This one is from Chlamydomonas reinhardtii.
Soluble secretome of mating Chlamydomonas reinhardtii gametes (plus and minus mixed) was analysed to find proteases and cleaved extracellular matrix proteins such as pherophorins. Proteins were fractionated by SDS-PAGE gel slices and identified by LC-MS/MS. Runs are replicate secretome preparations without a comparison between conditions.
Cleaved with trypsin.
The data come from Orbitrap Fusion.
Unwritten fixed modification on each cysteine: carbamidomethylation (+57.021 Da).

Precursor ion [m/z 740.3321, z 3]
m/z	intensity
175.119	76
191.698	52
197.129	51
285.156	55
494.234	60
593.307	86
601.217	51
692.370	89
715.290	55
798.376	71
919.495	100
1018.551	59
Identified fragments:
y1+ 175.12
y4+ 494.23
y5+ 593.31
y6+ 692.37
y9+ 919.50
y10+ 1018.55
b10++ 601.22
Likeliest peptide: SGEFM[Oxidation]EHDHDVGAVVVGFDR (prob. 0.90)
Elemental formula: C95H139N27O33S | Precursor mass error: -0.2 ppm | Share of listed intensity explained: 65% | Measured neutral mass: 2217.974 Da | Stretches of unproven order: S1-D10, G12-V14, G17-D19